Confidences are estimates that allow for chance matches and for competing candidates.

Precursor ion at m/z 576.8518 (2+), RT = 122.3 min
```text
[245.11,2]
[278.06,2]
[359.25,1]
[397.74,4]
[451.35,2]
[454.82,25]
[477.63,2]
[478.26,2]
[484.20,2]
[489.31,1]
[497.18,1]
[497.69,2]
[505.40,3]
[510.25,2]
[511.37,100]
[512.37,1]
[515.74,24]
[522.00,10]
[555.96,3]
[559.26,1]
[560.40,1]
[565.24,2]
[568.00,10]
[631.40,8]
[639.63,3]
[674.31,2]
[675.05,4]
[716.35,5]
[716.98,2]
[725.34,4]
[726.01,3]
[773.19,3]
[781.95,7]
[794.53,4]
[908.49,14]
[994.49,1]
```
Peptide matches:
1) (+304.21)-LAAAYNLL (confidence 99%)
Calculated mass: 1151.6875 Da; Error: +1.3 ppm; Intensity explained: 19%; Bonds covered: 3 of 7; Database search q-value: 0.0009; Source protein: ATP-dependent 6-phosphofructokinase, liver type (Pfkl, P12382); Position in protein: 99-106; Species: Mus musculus; Residues the ladder does not order: L1-A4
Assignments:
```text
[245.11,2] "n/a"
[278.06,2] "n/a"
[359.25,1] "y3+"
[397.74,4] "n/a"
[451.35,2] "n/a"
[454.82,25] "n/a"
[477.63,2] "n/a"
[478.26,2] "n/a"
[484.20,2] "n/a"
[489.31,1] "n/a"
[497.18,1] "n/a"
[497.69,2] "n/a"
[505.40,3] "y4-NH3+"
[510.25,2] "n/a"
[511.37,100] "n/a"
[512.37,1] "n/a"
[515.74,24] "n/a"
[522.00,10] "y4+"
[555.96,3] "n/a"
[559.26,1] "n/a"
[560.40,1] "n/a"
[565.24,2] "n/a"
[568.00,10] "parent-H2O++"
[631.40,8] "b4+"
[639.63,3] "n/a"
[674.31,2] "n/a"
[675.05,4] "n/a"
[716.35,5] "n/a"
[716.98,2] "n/a"
[725.34,4] "n/a"
[726.01,3] "n/a"
[773.19,3] "n/a"
[781.95,7] "n/a"
[794.53,4] "b5+"
[908.49,14] "b6+"
[994.49,1] "n/a"
```

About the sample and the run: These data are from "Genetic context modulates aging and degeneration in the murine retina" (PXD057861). The sample derives from Mus musculus. Conditions of this sample: material: retina; mixed conditions: nine mouse strains at 4, 12 and 18 months, both sexes, plus pooled carrier channel. Proteolysis was carried out with trypsin. Instrument: Orbitrap Eclipse (fragmentation by CID). MS2 resolution: low (0.5 m/z tolerance).